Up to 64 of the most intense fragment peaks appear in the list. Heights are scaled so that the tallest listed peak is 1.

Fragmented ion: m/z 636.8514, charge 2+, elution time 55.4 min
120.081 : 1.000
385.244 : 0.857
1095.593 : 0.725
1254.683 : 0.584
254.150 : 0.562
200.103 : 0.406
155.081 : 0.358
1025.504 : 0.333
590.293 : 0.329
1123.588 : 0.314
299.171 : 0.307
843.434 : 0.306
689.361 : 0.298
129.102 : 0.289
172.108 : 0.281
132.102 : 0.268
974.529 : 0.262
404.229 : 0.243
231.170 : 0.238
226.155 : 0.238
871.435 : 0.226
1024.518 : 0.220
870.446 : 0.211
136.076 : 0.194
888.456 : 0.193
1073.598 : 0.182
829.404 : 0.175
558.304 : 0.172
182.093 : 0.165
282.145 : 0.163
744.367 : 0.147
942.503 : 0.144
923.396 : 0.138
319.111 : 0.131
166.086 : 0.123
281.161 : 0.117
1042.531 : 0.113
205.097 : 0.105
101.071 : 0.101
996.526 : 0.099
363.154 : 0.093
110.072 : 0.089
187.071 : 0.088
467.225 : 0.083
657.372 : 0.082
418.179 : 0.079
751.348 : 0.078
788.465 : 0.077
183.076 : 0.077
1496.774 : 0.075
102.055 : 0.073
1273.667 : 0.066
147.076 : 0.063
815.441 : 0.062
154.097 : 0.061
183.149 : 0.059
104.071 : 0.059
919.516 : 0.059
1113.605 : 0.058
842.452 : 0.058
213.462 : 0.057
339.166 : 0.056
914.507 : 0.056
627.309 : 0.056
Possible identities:
  QAVGEKAGFPGVL (confidence 0.99)
Formula: C58H93N15O17; Mass error: +0.7 ppm; Explained intensity: 59%; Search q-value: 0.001; Protein's organism: Homo sapiens; Neutral mass: 1271.688 Da
Labelled peaks: 132.102: y1; 231.170: y2; 385.244: y4; 788.465: y8; 974.529: y10; 1073.598: y11; 200.103: b2; 299.171: b3; 888.456: b9; 1042.531: b11; 182.093: b2-H2O; 183.076: b2-NH3; 281.161: b3-H2O; 282.145: b3-NH3; 339.166: b4-NH3; 467.225: b5-H2O; 870.446: b9-H2O; 871.435: b9-NH3; 1024.518: b11-H2O; 1025.504: b11-NH3; 1123.588: b12-H2O; 101.071: a1; 172.108: a2; 155.081: int. PG; 187.071: int. GE; 205.097: int. GF; 254.150: int. PGV; 404.229: int. KAGF; 102.055: imm(E); 120.081: imm(F)

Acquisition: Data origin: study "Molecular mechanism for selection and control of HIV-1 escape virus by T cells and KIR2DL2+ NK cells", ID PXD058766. Species in the dataset: Homo sapiens and Human immunodeficiency virus 1. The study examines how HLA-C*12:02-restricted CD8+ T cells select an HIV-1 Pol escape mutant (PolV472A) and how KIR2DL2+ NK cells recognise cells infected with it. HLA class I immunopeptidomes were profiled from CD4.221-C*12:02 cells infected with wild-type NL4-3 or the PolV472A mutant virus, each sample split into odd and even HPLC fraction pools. Experimental condition: strain: CD4.221-C*12:02; material: B lymphoblastoid cells; treatment: HIV-1 NL4-3 PolV472A infection; genotype: virus Pol V472A mutant; time: 3 days post infection; extract: HLA class I peptides (W6/32 immunoprecipitation); fraction: odd fraction pool. The spectra come from peptides that were not subjected to protease digestion. The instrument used was Q Exactive HF.